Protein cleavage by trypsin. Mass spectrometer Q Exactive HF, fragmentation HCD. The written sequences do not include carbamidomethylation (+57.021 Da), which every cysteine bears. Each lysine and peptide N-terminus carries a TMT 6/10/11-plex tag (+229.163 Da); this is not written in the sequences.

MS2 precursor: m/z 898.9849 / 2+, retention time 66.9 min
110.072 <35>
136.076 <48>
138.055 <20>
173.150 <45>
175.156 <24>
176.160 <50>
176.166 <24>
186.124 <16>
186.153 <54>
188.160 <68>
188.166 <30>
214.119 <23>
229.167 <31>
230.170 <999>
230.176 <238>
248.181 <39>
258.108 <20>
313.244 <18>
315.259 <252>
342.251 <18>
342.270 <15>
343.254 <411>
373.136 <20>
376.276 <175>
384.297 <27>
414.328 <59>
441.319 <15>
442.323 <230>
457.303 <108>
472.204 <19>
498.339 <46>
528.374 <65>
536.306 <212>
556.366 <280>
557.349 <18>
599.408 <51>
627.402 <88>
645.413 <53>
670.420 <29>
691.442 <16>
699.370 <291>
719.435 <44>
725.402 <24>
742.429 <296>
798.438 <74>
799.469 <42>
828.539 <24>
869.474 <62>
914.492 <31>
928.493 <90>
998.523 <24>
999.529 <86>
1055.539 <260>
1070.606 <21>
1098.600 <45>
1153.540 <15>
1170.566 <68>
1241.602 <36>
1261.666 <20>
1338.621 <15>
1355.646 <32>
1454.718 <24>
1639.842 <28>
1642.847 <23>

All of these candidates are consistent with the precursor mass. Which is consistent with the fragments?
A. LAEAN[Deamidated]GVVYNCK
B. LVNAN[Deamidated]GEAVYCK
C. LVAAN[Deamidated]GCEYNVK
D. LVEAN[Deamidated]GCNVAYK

Option B: LVNAN[Deamidated]GEAVYCK. Looking at matched b and y ions, we get 5 for A, 20 for B, 5 for C and 5 for D.

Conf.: near certain, 99%
Assignments:
tag ion: 230.17
b1: 343.25
b5: 742.43
y3: 699.37
b3: 556.37
y7: 1055.54
a1: 315.26
b2: 442.32
y2: 536.31
y1: 376.28
b7: 928.49
b4: 627.40
b8: 999.53
y4: 798.44
y8: 1170.57
a3: 528.37
y5: 869.47
a2: 414.33
a4: 599.41
Imm-Y: 136.08
b9: 1098.60
y9: 1241.60
y10: 1355.65
b5-NH3: 725.40
y6: 998.52
y11: 1454.72
VN internal: 214.12
a9: 1070.61
AN[Deamidated]GE internal: 373.14
b10: 1261.67
GEA internal: 258.11
VN-CO internal: 186.12
y8-NH3: 1153.54
y10-NH3: 1338.62